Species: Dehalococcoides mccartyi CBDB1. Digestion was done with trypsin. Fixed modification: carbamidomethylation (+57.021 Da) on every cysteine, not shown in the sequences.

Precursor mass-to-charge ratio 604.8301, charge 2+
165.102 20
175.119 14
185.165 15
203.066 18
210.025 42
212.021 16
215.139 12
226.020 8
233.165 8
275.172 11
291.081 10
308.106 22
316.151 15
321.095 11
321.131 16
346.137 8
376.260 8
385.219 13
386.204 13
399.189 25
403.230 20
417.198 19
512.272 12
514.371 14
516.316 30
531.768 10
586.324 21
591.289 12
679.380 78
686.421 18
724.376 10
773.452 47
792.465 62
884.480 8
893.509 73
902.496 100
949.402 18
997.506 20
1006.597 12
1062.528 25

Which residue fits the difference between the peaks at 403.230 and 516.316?
The gap equals 113.086 and corresponds to leucine or isoleucine (L/I), which has a residue mass of 113.084.

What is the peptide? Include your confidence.
1. SDLTLYIQQK: firm, 99%

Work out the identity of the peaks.
* 203.066 = b2
* 215.139 = internal LT
* 275.172 = y2
* 316.151 = b3
* 385.219 = y3-H2O
* 386.204 = y3-NH3
* 399.189 = b4-H2O
* 403.230 = y3
* 417.198 = b4
* 512.272 = b5-H2O
* 516.316 = y4
* 679.380 = y5
* 792.465 = y6
* 893.509 = y7
* 1006.597 = y8
Likely also present: FCESGDILIR/2 at m/z 605.30, with y1 175.119, b2 308.106, y4 514.371, y6 686.421, y7 773.452, y8 902.496, y9 1062.528